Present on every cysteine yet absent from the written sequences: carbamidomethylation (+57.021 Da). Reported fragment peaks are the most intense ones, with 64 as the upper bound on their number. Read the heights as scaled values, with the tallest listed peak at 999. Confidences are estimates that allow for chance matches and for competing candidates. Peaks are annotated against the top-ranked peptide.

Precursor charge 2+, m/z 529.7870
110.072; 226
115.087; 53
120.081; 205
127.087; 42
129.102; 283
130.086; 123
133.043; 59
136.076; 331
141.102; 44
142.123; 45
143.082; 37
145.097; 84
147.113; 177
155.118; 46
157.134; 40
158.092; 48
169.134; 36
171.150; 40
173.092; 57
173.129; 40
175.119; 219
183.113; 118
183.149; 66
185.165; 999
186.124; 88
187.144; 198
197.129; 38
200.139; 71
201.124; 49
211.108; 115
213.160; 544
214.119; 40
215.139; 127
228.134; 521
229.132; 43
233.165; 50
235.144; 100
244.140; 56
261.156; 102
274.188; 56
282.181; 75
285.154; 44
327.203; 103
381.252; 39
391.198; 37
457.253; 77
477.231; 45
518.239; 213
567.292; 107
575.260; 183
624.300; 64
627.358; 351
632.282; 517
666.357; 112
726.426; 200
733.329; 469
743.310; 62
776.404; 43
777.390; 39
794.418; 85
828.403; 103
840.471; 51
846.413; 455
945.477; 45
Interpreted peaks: 129.102 = y1-H2O, 130.086 = y1-NH3, 133.043 = Imm-C(cam), 147.113 = y1, 185.165 = a2, 186.124 = y2-H2O, 187.144 = internal LT-CO, 197.129 = internal LT-H2O, 213.160 = b2, 215.139 = internal LT, 261.156 = y3, 518.239 = y5, 575.260 = y6, 632.282 = y7, 733.329 = y8, 828.403 = y9-H2O, 846.413 = y9, 945.477 = y10
Candidates, best first: {"LVLTGGPCGGK": 0.99}
Modified residues: only the fixed ones
Chemical formula: C45H79N13O14S
Calculated mass: 1057.5590 Da
Bonds covered: 8 of 10
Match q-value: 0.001
Residues whose order the peaks leave open: P7-C8

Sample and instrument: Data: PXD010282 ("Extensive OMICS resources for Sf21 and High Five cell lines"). The study covers Spodoptera frugiperda and Trichoplusia ni. The sample: strain: Sf21; material: cells; extract: tryptic peptides, high pH reversed-phase prefractionated; method: MaxQuant Andromeda peak list, HCD FTMS. The digesting enzyme was trypsin. Note that fragments of known charge are reported as if singly charged.